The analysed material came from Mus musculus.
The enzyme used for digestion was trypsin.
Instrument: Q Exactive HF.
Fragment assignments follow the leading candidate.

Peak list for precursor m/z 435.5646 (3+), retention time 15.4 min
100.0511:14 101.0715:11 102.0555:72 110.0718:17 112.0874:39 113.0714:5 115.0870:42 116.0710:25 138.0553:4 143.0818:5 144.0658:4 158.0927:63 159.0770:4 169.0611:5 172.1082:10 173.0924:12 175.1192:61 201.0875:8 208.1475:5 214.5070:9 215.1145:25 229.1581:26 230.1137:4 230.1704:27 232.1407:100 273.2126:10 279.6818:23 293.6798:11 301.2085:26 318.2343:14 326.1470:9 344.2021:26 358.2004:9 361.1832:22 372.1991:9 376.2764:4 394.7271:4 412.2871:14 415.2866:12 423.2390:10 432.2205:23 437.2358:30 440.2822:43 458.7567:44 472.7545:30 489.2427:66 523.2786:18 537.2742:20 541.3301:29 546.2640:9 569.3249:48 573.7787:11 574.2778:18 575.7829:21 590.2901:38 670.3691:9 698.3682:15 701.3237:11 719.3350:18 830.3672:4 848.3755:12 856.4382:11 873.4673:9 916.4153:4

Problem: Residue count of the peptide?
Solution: Its length is 10 residues.

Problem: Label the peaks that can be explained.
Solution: y2 = 232.1407; immonium E = 102.0555; y5 = 489.2427; y1-NH3 = 158.0927; y1 = 175.1192; b3-NH3 = 569.3249; b2-NH3 = 440.2822; immonium R-NH3 = 112.0874; y6 = 590.2901; b6^2+ = 437.2358; b7^2+ = 472.7545; whole tag = 230.1704; b2^2+ = 229.1581; b1 = 301.2085; y2-NH3 = 215.1145; y4 = 432.2205; y3 = 361.1832; b8^2+ = 537.2742; y7 = 719.3350; b4-NH3 = 698.3682; internal AE-CO = 173.0924; y8 = 848.3755; b3^2+ = 293.6798; b6-NH3 = 856.4382; y7-H2O = 701.3237; a1 = 273.2126; b4^2+ = 358.2004; b6 = 873.4673; internal AE = 201.0875; internal TGA = 230.1137; y8-H2O = 830.3672; internal TG = 159.0770

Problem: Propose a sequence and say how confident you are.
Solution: [+229.1629]-AREETGAEGR (99%)